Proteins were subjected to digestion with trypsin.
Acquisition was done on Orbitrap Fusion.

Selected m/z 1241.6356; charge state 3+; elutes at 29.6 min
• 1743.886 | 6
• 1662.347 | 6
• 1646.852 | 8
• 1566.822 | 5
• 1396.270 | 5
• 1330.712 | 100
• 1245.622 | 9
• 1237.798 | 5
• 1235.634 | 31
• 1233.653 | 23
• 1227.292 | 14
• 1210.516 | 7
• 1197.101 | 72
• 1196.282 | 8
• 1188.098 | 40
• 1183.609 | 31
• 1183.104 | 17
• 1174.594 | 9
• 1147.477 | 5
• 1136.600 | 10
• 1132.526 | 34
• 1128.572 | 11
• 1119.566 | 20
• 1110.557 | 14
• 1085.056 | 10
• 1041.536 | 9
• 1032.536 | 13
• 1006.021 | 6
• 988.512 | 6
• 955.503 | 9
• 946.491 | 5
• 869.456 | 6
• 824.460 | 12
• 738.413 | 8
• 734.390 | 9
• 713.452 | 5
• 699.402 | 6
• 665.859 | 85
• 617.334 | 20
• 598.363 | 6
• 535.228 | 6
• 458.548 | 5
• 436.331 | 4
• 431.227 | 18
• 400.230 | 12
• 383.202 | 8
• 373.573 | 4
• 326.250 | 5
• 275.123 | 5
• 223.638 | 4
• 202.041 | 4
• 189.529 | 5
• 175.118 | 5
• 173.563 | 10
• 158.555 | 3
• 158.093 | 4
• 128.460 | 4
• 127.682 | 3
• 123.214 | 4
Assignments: 175.118 [y(1) +R], 400.230 [y(3) +PQ], 598.363 [y(5) +VV], 824.460 [y(7) +PE], 1136.600 [y(10) +PSQ], 1233.653 [y(11) +P], 617.334 [y(11)²⁺], 1330.712 [y(12) +P], 665.859 [y(12)²⁺], 734.390 [y(13)²⁺ +H], 1646.852 [y(33)²⁺], 275.123 [b(2) +HH], 431.227 [b(3) +R], 738.413 [b(6) +PPI], 869.456 [b(17)²⁺], 955.503 [b(19)²⁺ +AT], 1006.021 [b(20)²⁺ +T], 1041.536 [b(21)²⁺ +A], 1085.056 [b(22)²⁺ +S], 1128.572 [b(23)²⁺ +S], 1197.101 [b(24)²⁺ +H], 1245.622 [b(25)²⁺ +P], 1662.347 [b(33)²⁺], 158.093 [y(1)-NH3], 383.202 [y(3)-NH3], 1119.566 [y(10)-NH3], 946.491 [b(19)-H2O²⁺], 1032.536 [b(21)-H2O²⁺], 1188.098 [b(24)-H2O²⁺], 1235.634 [precursor-H2O³⁺]
Candidate: HHRPPIPGPSTSTVTATATTASSHPPPSQPEVVPQR
Estimated probability: 0.90
Explained intensity: 71%; Bonds covered: 16 of 35; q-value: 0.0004; Measured neutral mass: 3721.885 Da; Order not shown by the fragments: P4-I6, P7-T17, A18-T19, P27-Q29, P30-E31, P34-Q35